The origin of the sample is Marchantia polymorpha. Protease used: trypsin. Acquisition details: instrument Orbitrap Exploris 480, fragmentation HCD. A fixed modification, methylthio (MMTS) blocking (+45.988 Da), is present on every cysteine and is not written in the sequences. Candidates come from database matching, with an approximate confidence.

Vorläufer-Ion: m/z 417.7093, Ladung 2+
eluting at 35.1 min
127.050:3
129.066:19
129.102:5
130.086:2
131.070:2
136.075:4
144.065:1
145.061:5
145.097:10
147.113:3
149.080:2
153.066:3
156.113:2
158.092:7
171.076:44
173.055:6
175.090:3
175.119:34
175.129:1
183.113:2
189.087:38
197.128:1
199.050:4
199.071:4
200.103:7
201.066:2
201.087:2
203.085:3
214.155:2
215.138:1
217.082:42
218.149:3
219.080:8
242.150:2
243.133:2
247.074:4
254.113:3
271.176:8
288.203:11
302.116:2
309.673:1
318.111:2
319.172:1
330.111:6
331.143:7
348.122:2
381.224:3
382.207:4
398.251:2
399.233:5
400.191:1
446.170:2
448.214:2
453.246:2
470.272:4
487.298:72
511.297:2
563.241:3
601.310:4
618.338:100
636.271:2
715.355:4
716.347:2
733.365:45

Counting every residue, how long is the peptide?
7 residues in total.

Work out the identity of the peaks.
175.119 → y1
288.203 → y2
487.298 → y4
618.338 → y5
309.673 → y5 2+
733.365 → y6
217.082 → b2
348.122 → b3
158.092 → y1-NH3
271.176 → y2-NH3
398.251 → y3-H2O
399.233 → y3-NH3
470.272 → y4-NH3
601.310 → y5-NH3
715.355 → y6-H2O
199.071 → b2-H2O
330.111 → b3-H2O
189.087 → a2
175.090 → int MA-CO
200.103 → int AQ
203.085 → int MA
214.155 → int QI-CO
219.080 → int DM-CO
242.150 → int QI
247.074 → int DM
318.111 → int DMA
331.143 → int MAQ
446.170 → int DMAQ

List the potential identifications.
TDMAQIR
Confidence: secure, 99%
Competing matches: none close

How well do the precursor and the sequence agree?
Calculation gives m/z 417.7105, hence an error of -3.0 ppm.

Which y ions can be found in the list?
y1, y2, y4, y5 and y6.

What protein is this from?
t-SNARE coiled-coil homology domain-containing protein (Mp_7g13190, A0AAF6BZ30), residues 59 to 65; the same sequence is also encoded elsewhere (other genes: 1).